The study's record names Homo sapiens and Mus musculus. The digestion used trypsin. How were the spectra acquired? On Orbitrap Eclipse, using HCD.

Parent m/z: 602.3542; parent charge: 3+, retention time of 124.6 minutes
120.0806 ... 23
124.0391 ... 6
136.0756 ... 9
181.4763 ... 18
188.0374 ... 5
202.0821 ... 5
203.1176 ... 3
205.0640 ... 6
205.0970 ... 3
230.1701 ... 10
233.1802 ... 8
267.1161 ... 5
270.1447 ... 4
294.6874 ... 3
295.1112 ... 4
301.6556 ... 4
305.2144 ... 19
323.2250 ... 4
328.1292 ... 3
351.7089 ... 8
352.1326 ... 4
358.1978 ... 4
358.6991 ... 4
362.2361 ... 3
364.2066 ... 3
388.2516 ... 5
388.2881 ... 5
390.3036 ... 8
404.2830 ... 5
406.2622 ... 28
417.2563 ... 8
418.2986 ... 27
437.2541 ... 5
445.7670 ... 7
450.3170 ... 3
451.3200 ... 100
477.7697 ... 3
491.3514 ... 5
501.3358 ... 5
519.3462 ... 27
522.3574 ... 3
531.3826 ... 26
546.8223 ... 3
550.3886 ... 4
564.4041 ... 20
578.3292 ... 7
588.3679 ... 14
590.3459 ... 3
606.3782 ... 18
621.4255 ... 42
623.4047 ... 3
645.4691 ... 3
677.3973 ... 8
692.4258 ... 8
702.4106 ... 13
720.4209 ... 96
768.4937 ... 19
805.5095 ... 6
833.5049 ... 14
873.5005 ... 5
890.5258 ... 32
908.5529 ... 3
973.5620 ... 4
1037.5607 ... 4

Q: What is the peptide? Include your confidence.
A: (tmtpro)-TISNLGM(ox)FGIK(tmtpro), 99%

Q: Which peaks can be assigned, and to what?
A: 451.3200 y1+; 720.4209 b4+; 621.4255 y3+; 890.5258 b6+; 406.2622 b1+; 519.3462 b2+; 120.0806 F immonium; 564.4041 y2+; 305.2144 intact tag; 768.4937 y4+; 606.3782 b3+; 833.5049 b5+; 588.3679 b3-H2O+; 702.4106 b4-H2O+; 692.4258 a4+; 805.5095 a5+; 205.0640 internal GM(ox); 873.5005 b6-NH3+; 267.1161 internal M(ox)F-CO; 491.3514 a2+; 501.3358 b2-H2O+; 202.0821 internal SN; 295.1112 internal M(ox)F; 352.1326 internal GM(ox)F; 1037.5607 b7+; 973.5620 b7-CH4SO+; 908.5529 y6-CH4SO+; 205.0970 internal FG